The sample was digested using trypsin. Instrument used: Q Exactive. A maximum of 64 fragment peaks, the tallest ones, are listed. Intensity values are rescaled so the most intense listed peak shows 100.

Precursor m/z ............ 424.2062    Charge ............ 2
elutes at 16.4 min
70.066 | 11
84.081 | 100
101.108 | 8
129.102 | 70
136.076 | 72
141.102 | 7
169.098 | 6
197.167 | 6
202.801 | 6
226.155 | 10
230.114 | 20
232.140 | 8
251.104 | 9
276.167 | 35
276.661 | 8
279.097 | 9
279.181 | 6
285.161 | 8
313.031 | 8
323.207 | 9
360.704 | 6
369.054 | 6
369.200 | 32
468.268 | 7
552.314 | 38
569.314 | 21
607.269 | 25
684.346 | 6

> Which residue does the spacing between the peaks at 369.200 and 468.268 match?
The peaks are 99.068 apart, matching valine (V) with residue mass 99.068.

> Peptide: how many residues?
7 residues long.

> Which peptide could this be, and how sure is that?
YDTVHGR
Reliability: 99%
Also possible: n/a

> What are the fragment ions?
imm. Y 136.076
y2 232.140
a2 251.104
b2 279.097
y5^2 285.161
y3 369.200
y4 468.268
y5 569.314
y6 684.346

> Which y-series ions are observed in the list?
y2, y3, y4, y5 and y6.